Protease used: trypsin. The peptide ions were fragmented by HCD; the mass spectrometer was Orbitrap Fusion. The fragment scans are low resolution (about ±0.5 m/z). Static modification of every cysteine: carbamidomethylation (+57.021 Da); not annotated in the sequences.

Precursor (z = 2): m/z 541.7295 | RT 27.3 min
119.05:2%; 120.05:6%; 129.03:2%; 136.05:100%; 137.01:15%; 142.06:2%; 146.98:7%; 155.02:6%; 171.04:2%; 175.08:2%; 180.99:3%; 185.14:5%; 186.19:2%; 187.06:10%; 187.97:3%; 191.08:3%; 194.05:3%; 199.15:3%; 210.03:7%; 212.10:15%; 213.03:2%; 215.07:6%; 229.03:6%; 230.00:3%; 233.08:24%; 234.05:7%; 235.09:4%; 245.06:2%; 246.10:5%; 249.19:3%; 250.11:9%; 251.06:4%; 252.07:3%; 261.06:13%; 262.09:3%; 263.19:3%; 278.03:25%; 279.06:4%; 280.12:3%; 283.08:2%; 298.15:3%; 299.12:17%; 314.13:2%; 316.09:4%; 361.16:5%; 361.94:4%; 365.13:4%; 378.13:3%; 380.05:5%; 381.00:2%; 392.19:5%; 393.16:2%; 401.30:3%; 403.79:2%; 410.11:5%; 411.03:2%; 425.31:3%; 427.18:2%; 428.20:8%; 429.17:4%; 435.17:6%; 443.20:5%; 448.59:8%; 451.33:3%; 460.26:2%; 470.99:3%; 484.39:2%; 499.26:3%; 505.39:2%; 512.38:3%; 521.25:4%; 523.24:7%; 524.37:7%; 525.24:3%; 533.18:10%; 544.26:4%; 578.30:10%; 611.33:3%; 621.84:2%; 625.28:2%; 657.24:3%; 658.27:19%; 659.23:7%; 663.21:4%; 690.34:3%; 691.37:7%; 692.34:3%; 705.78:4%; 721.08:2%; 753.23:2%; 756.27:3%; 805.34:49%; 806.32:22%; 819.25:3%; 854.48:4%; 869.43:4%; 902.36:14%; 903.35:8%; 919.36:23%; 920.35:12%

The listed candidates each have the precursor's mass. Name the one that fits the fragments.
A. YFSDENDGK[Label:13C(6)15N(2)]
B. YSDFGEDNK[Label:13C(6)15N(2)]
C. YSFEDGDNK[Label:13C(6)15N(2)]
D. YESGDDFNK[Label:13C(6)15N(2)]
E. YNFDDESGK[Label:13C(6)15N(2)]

Result: E, YNFDDESGK[Label:13C(6)15N(2)].

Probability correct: 0.99
What each peak is:
| m/z | ion |
|---|---|
| 805.34 | y7 |
| 278.03 | b2 |
| 919.36 | y8 |
| 806.32 | y7+i |
| 658.27 | y6 |
| 299.12 | y3 |
| 212.10 | y2 |
| 902.36 | y8-NH3 |
| 261.06 | b2-NH3 |
| 920.35 | y8+i |
| 250.11 | a2 |
| 428.20 | y4 |
| 903.35 | y8-NH3+i |
| 659.23 | y6+i |
| 120.05 | imm F |
| 155.02 | y1 |